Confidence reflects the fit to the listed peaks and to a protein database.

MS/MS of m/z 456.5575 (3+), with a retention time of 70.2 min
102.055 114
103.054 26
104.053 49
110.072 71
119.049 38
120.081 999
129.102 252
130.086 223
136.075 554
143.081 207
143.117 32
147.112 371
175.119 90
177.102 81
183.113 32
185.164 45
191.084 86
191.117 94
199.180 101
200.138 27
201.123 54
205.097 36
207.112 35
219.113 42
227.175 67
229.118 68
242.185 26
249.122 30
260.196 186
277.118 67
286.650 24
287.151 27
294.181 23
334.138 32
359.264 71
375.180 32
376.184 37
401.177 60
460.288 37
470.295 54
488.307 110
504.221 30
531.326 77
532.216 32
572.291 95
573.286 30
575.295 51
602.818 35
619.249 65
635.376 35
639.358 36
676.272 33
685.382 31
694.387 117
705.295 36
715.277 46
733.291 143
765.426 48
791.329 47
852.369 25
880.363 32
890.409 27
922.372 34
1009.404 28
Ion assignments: 102.055 E immonium, 104.053 M immonium, 120.081 F immonium, 129.102 y1-H2O, 130.086 y1-NH3, 147.112 y1, 177.102 GF-CO internal, 191.084 a2, 201.123 EV-CO internal, 205.097 GF internal, 229.118 EV internal, 242.185 y2-H2O, 249.122 FE-CO internal, 260.196 y2, 277.118 FE internal, 334.138 GFE internal, 359.264 y3, 375.180 b3, 376.184 FEV internal, 401.177 RED internal, 470.295 y4-H2O, 488.307 y4, 504.221 b4, 532.216 MRED internal, 575.295 y10^2+, 619.249 b5, 635.376 y5, 676.272 b6, 705.295 a7, 715.277 b7-H2O, 733.291 b7, 852.369 a8, 880.363 b8, 1009.404 b9
Leading candidate: SMREDGGFEVIK
Reliability: 99%
Mods: none
Chemical formula: C58H94N16O20S
Monoisotopic mass: 1366.6551 Da
Error: -3.2 ppm
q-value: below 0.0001
Measured neutral mass: 1366.651 Da
Residues the ladder does not order: S1-M2

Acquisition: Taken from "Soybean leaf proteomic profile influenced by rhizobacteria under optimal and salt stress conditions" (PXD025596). The sample material stems from Glycine max. Sample details: material: leaf; setting: growth chamber, vermiculite; time: 28 days after planting. The enzyme used for digestion was trypsin. Mass spectrometer used: Q Exactive HF.